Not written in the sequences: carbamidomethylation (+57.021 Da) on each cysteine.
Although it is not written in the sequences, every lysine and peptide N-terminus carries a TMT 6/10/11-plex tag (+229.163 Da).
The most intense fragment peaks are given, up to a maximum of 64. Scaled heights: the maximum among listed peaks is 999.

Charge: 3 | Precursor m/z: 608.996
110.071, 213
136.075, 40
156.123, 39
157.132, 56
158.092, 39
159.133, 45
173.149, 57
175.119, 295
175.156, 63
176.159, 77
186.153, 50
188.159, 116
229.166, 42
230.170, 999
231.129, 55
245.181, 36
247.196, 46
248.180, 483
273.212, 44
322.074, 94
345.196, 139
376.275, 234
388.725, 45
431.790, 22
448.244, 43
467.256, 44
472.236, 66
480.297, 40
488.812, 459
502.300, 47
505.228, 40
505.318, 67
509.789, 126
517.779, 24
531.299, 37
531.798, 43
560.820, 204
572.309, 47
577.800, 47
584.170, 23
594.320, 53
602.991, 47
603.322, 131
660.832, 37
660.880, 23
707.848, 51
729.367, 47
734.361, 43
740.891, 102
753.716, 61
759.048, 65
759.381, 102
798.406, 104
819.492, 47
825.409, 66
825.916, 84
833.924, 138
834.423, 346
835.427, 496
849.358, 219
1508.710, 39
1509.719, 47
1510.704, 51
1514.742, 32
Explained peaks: 376.275 (y1 +K), 505.318 (y2 +E), 431.790 (y3²⁺ +K), 488.812 (y4²⁺ +N), 660.880 (y7²⁺ +TQD), 740.891 (y8²⁺ +C), 345.196 (b1 +D), 505.228 (b2 +C), 849.358 (b5 +TQD), 660.832 (b7²⁺ +NK), 480.297 (y4-NH3²⁺), 602.991 (prec-H2O³⁺), 603.322 (prec-NH3³⁺), 230.170 (cleaved tag)
Call: DCTQDNKEK - very strong, 99%
Theoretical neutral mass: 1823.9656 Da
Share of listed intensity explained: 36%
Backbone bonds with an ion: 6 of 8
Protein's organism: Mus musculus
Residues whose order the peaks leave open: T3-D5

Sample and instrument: The biological material was derived from Mus musculus. Conditions of this sample: material: CD4+ T cell blasts; extract: streptavidin affinity purification; mixed: p110δ-AviTag vs control pull-down, unstimulated vs TCR-stimulated. Protease used: trypsin. Instrument = Q Exactive Plus; fragmentation = HCD.